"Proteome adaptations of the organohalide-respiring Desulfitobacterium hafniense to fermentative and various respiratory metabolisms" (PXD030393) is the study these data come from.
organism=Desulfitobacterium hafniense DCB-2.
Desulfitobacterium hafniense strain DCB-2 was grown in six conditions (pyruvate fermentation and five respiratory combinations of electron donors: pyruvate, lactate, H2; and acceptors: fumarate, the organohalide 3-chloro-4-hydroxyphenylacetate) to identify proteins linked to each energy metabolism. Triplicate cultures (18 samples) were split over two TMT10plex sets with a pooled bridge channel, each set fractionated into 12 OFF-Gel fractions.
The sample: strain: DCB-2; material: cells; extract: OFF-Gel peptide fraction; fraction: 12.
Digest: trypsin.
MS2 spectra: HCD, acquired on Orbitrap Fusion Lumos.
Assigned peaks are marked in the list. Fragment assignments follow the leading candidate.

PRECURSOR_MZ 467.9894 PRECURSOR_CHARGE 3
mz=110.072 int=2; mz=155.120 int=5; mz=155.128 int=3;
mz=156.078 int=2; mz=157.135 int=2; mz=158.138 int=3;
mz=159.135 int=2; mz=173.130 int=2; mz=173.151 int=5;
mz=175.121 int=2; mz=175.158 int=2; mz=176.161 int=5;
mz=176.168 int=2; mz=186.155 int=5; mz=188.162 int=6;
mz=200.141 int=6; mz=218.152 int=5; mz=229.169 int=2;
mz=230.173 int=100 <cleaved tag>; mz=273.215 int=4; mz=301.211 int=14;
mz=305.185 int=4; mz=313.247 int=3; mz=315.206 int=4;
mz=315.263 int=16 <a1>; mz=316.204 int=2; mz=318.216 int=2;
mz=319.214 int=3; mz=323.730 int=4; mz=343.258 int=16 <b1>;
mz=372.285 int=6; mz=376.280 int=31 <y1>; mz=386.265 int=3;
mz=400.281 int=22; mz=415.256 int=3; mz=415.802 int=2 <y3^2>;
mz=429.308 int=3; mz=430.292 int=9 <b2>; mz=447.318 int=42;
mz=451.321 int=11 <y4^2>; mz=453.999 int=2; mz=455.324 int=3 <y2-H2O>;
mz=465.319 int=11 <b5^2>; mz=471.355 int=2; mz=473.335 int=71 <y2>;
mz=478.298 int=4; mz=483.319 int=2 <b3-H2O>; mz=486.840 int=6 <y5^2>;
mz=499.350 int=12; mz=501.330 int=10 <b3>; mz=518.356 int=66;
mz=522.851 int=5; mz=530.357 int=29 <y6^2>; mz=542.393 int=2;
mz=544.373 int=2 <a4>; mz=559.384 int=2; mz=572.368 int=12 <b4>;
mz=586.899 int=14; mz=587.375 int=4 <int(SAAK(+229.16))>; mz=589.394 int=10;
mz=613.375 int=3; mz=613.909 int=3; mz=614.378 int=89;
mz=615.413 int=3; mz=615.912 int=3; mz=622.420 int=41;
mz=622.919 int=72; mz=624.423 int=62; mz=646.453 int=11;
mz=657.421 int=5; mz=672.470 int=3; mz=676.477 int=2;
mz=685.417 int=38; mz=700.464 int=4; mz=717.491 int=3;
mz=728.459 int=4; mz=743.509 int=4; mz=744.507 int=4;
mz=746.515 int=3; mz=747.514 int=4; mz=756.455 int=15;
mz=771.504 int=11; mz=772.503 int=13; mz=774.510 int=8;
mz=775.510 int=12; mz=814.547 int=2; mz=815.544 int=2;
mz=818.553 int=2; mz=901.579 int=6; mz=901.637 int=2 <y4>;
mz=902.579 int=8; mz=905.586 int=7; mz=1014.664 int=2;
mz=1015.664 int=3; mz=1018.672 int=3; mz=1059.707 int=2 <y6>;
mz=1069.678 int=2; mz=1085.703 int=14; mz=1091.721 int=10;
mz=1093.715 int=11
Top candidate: (+229.16)-ISAAK(+229.16)PK(+229.16)
Confidence in the match: 99%
Competing matches: none
Mods: a TMT 6/10/11-plex tag on the N-terminus, a TMT 6/10/11-plex tag on K5 and a TMT 6/10/11-plex tag on K7
Monoisotopic mass: 1400.9324 Da
Precursor error: +10.0 ppm
Backbone bonds with an ion: 6 of 6
Neutral mass: 1400.946 Da